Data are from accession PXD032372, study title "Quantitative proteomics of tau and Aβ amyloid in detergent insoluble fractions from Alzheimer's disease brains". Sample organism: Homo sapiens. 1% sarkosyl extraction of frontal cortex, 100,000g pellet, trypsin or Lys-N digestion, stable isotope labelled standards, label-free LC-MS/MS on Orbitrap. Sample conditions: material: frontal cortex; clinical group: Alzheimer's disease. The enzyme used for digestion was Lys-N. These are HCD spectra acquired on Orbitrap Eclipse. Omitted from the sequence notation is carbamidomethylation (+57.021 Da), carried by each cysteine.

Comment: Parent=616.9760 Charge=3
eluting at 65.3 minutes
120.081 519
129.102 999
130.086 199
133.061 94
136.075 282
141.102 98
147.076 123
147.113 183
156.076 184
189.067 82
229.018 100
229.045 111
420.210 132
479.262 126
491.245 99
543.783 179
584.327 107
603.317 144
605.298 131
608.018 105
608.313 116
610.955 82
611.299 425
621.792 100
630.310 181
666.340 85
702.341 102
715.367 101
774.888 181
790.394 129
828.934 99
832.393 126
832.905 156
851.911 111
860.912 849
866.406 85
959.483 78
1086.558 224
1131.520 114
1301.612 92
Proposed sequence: KGDYYRYLAEVASGEK, 99%
Monoisotopic mass: 1847.9054 Da | Bonds covered: 8 of 15 | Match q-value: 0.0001 | Source protein: 14-3-3 protein eta (YWHAH, Q04917) | Taxon: Homo sapiens
Fragment matches: y1+ at 147.113, y4+ at 420.210, y5+ at 491.245, y8+ at 790.394, y13++ at 774.888, y14++ at 832.393, y15++ at 860.912, b10++ at 630.310, b12++ at 715.367, b15++ at 851.911, y1-H2O+ at 129.102, y1-NH3+ at 130.086, y7-NH3+ at 702.341, y11-NH3++ at 603.317, b10-NH3++ at 621.792, precursor-NH3+++ at 611.299, imm. Y at 136.075